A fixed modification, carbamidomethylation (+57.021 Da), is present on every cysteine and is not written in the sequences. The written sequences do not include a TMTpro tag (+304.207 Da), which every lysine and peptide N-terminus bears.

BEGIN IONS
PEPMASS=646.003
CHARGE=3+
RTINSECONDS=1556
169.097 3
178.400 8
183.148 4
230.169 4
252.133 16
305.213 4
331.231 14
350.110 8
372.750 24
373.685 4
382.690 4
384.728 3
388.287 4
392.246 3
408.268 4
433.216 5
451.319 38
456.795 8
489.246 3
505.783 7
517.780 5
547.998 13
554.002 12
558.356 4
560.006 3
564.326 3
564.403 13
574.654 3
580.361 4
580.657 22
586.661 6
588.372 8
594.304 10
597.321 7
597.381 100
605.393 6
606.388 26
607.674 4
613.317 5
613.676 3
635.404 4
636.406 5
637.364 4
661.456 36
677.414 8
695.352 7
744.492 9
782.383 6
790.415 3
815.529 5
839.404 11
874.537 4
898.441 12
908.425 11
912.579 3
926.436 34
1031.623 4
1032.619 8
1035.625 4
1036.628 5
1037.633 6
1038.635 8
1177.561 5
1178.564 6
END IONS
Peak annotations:
mz,ion
451.319,y1 +K
564.403,y2 +L
661.456,y3 +P
331.231,y3(2+)
505.783,y6(2+) +PAT[Phospho]
392.246,b1 +S
594.304,b3 +SD
695.352,b4 +T
782.383,b5 +S
839.404,b6 +G
926.436,b7 +S
744.492,y4-H3PO4
372.750,y4-H3PO4(2+)
815.529,y5-H3PO4
408.268,y5-H3PO4(2+)
912.579,y6-H3PO4
456.795,y6-H3PO4(2+)
908.425,b7-H2O
1177.561,b10-H3PO4
898.441,a7
350.110,int. PAT[Phospho]
305.213,tag ion
1178.564,b10-H3PO4 13C
Ranked matches:
1. SSDTSGSPAT[Phospho]PLK | confident
Mods: phosphorylation on T10
Chemical formula: C67[13C]14H137N16[15N]4O31P
Calculated monoisotopic mass: 1934.9847 Da
Matched intensity: 44%
Bond coverage: 9 of 12
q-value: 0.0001
Protein: Amyloid beta A4 precursor protein-binding family B member 1-interacting protein (APBB1IP, Q7Z5R6)
Neutral mass: 1934.987 Da
Order taken from the database: S2-D3, P8-T10

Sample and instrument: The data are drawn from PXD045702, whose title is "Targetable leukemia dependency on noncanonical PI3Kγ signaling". Sample: Homo sapiens. Sample conditions: extract: phosphopeptide enrichment (Fe-NTA). Digestion: trypsin. The measurements used Orbitrap Fusion Lumos as the mass spectrometer and HCD for fragmentation.